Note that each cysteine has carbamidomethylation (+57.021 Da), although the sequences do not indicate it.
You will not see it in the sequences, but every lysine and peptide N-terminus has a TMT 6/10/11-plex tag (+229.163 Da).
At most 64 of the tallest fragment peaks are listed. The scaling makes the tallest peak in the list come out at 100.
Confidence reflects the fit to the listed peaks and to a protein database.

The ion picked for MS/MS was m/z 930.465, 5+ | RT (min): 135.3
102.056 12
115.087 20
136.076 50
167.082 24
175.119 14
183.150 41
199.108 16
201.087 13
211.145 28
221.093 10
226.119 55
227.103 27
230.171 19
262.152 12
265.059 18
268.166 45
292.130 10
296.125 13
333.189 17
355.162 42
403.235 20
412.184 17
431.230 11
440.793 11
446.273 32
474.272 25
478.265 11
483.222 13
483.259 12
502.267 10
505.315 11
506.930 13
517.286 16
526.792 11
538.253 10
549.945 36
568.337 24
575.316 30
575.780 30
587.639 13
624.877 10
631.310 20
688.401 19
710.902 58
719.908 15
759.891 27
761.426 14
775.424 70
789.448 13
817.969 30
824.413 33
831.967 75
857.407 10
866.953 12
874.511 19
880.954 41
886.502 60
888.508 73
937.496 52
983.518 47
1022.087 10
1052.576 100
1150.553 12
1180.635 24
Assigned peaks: 175.119 is y1 +R | 262.152 is y2 +S | 333.189 is y3 +A | 446.273 is y4 +L | 575.316 is y5 +E | 688.401 is y6 +L | 789.448 is y7 +T | 886.502 is y8 +P | 1150.553 is y10 +PS[Phospho] | 575.780 is y10++ | 440.793 is b4++ | 505.315 is b5++ +E | 759.891 is b10++ | 506.930 is b10+++ | 824.413 is b11++ +E | 549.945 is b11+++ | 880.954 is b12++ +L | 587.639 is b12+++ | 937.496 is b13++ +L | 478.265 is y9-H3PO4++ | 1052.576 is y10-H3PO4 | 526.792 is y10-H3PO4++ | 1180.635 is y12-H3PO4 | 568.337 is b7-H3PO4++ | 624.877 is b8-H3PO4++ | 710.902 is b10-H3PO4++ | 775.424 is b11-H3PO4++ | 831.967 is b12-H3PO4++ | 888.508 is b13-H3PO4++ | 1022.087 is b16-H3PO4++ | 183.150 is LP-CO internal | 199.108 is PT internal | 201.087 is AE internal | 211.145 is LP internal | 221.093 is GY internal | 226.119 is PQ internal | 227.103 is EP internal | 265.059 is PS[Phospho] internal | 268.166 is PLG internal | 292.130 is GYA internal | 355.162 is EPQ internal | 412.184 is PQEG internal | 431.230 is PLGY internal | 483.222 is PQEGA internal | 502.267 is PLGYA internal | 631.310 is PLGYAE internal | 102.056 is immonium E | 136.076 is immonium Y | 230.171 is intact tag
Call: GVHKEGS[Phospho]LGDELLPLGYAEPEPQEGASAGAPS[Phospho]PTLELASR
Confidence: confident
PTMs: phosphorylation on S7 and phosphorylation on S32; Elemental formula: C191[13C]8H319N49[15N]2O72P2; Monoisotopic mass: 4647.2552 Da; Matched intensity: 83%; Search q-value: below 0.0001; Protein's organism: Mus musculus; Measured neutral mass: 4647.289 Da

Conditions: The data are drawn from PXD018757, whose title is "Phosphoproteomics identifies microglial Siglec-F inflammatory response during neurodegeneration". In terms of species, the sample is from Mus musculus. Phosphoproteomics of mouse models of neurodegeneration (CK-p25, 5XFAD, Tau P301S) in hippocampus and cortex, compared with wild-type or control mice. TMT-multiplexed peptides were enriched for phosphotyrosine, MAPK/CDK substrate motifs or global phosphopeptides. The sample: method: TMT labelled, phosphopeptide enrichment, LC-MS/MS. Digestion protease: trypsin. Fragmentation used: HCD.